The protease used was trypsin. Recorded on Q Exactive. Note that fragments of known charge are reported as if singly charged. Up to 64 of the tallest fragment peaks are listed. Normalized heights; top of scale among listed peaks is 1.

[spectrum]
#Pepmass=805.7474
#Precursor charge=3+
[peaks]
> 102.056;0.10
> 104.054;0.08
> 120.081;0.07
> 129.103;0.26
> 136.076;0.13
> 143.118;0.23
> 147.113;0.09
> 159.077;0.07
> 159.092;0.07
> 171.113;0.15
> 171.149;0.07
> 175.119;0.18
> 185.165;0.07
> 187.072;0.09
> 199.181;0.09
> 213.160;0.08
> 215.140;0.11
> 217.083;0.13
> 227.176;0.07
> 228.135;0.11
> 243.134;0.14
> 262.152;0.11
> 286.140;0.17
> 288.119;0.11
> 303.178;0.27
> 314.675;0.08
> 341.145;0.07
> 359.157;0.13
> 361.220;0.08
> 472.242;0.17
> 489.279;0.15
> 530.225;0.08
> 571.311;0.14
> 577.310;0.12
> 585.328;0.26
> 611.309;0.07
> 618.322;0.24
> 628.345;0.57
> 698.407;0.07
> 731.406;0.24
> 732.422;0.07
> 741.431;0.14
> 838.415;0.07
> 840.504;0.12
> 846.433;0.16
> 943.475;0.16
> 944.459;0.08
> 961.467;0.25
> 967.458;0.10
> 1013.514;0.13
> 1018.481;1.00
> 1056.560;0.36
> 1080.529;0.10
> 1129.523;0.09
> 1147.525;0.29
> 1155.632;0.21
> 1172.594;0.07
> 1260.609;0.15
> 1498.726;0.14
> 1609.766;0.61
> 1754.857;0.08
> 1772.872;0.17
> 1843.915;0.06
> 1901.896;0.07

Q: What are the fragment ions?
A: y1+ at 175.119, y2+ at 262.152, y3+ at 361.220, y4+ at 489.279, y5+ at 618.322, y6+ at 731.406, y7+ at 846.433, y8+ at 961.467, y9+ at 1018.481, y10+ at 1147.525, y11+ at 1260.609, b2+ at 217.083, b3+ at 288.119, b4+ at 359.157, b5+ at 472.242, b6+ at 571.311, b9+ at 943.475, b10+ at 1056.560, b11+ at 1155.632, y10-H2O+ at 1129.523, b4-H2O+ at 341.145, internal DA-CO at 159.077, internal LV-CO at 185.165, internal DA at 187.072, internal LV at 213.160, internal EL-CO at 215.140, internal QV at 228.135, internal EL at 243.134, imm(E) at 102.056

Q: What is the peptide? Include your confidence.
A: TDAALVKDELVLEGN(+0.98)DLEQVSR (confidence 99%)

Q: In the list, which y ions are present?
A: y1, y2, y3, y4, y5, y6, y7, y8, y9, y10 and y11.

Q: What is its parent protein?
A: 60S ribosomal protein L9, putative (Tb10.70.7010, Q38CD0), residues 133 to 154; it is shared, with other genes numbering 1.

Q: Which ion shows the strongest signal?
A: The ion observed at m/z 1018.481 is y9+. It represents the last 9 residues (GNDLEQVSR), charge 1+.

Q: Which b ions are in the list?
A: b2, b3, b4, b5, b6, b9, b10 and b11.